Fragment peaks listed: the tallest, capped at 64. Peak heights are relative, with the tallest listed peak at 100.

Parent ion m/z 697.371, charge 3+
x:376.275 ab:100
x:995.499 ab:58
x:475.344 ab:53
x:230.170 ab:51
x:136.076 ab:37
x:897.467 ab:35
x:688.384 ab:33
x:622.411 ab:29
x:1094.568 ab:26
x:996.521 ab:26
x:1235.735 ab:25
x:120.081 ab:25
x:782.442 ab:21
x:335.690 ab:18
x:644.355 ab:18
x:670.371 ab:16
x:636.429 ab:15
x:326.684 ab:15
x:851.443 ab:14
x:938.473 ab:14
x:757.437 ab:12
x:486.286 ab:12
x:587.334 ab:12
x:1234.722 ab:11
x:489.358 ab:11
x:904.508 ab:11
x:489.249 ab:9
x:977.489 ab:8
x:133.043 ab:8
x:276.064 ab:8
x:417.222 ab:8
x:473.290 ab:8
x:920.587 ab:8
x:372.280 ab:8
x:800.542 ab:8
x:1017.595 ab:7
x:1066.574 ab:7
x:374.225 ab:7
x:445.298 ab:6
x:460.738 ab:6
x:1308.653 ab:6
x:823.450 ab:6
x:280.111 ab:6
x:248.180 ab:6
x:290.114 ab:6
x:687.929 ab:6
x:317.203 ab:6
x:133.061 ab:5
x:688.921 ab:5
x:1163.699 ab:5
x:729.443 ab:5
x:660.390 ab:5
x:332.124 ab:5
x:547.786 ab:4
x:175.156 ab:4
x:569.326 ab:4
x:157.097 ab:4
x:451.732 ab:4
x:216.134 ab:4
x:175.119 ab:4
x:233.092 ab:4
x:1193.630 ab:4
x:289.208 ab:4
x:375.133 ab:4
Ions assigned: y1 +K[+229.1629] 376.28; y2 +V 475.34; y3 +F 622.41; y4 +C[+57.0215] 782.44; y5 +D 897.47; b3 +[+229.1629]-AGQ 486.29; b4 +T 587.33; b5 +T 688.38; b6 +Y 851.44; b7 +S 938.47; b8 +G 995.50; b9 +V 1094.57; b10 +V 1193.63; b11 +D 1308.65; b4-H2O 569.33; b5-H2O 670.37; b8-H2O 977.49; a5 660.39; a6 823.45; a9 1066.57; GV internal 157.10; DC[+57.0215] internal 276.06; VDC[+57.0215] internal 375.13; immonium F 120.08; immonium C(cam) 133.04; immonium Y 136.08; intact tag 230.17
Peptide matches: {"[+229.1629]-AGQTTYSGVVDC[+57.0215]FVK[+229.1629]": "high, 99%"}
Elemental formula: C87[13C]8H150N20[15N]2O28S; Intensity explained: 65%; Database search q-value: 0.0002

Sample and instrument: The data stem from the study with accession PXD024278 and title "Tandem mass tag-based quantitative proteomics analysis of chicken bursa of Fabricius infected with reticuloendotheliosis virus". Source species: Gallus gallus. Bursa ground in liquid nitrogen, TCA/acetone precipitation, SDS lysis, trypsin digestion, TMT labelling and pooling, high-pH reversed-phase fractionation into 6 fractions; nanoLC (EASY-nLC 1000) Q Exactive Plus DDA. Conditions of this sample: strain: specific-pathogen-free chicken; material: bursa of Fabricius; fraction: 5. The proteins had been digested by trypsin. Run on Q Exactive Plus, fragmented with HCD.